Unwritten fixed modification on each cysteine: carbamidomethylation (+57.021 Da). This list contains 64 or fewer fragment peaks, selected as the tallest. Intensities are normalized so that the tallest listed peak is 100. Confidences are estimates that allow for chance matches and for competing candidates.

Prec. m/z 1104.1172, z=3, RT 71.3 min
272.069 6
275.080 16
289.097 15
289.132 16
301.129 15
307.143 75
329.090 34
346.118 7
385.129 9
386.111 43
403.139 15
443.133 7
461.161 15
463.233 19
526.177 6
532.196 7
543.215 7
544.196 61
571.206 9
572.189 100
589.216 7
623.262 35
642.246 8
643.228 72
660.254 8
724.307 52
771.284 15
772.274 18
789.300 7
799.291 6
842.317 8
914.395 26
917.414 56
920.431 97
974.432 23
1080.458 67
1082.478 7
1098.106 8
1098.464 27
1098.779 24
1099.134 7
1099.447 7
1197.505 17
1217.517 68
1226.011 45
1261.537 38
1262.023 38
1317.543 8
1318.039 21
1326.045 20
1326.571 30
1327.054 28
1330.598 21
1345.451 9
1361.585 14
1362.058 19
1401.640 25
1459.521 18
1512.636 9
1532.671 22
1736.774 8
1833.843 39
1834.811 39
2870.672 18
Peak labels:
  572.189 b5-17
  920.431 y8
  307.143 y2
  643.228 b6-17
  1217.517 y10
  1080.458 y9
  917.414 y16^2
  724.307 y6
  1226.011 y22^2
  386.111 b4-17
  1833.843 y16
  1261.537 y23^2
  623.262 y5
  329.090 b3-17
  1401.640 y12
  974.432 y17^2
  1532.671 y13
  1318.039 y24-17^2+i
  1330.598 y11
  1326.045 y24^2
  463.233 y4
  1459.521 b14-18
  772.274 b7-17
  1197.505 y21^2
  289.132 y2-18
  275.080 int(CN)
  301.129 int(GGW)
  403.139 b4
  461.161 int(CGGW)
  289.097 b2
  771.284 b7-18
  1361.585 y25^2
  385.129 b4-18
  571.206 b5-18
  1345.451 b13-18
  1736.774 y15
  660.254 b6
  842.317 b8-18
  1098.106 prec-18^3
  642.246 b6-18
  1317.543 y24-17^2
  589.216 b5
  789.300 b7
  346.118 b3
  272.069 b2-17
Candidate: QCGGWAEAGGCNDNPGFMALHCPVTCGVCK, probability 99%
Formula: C135H204N42O44S6 | Theoretical neutral mass: 3309.3341 Da | Explained intensity: 77% | Bond coverage: 21 of 29 | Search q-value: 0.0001 | Measured neutral mass: 3309.330 Da | Order not fixed by the main ion series: Q1-C2, G10-D13, G16-F17, P23-V24, G27-V28, C29-K30

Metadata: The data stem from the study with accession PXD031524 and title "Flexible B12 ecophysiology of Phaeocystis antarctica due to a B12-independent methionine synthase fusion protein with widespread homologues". The sample under study is from Phaeocystis antarctica. Proteins were subjected to digestion with trypsin. MS used: Q Exactive.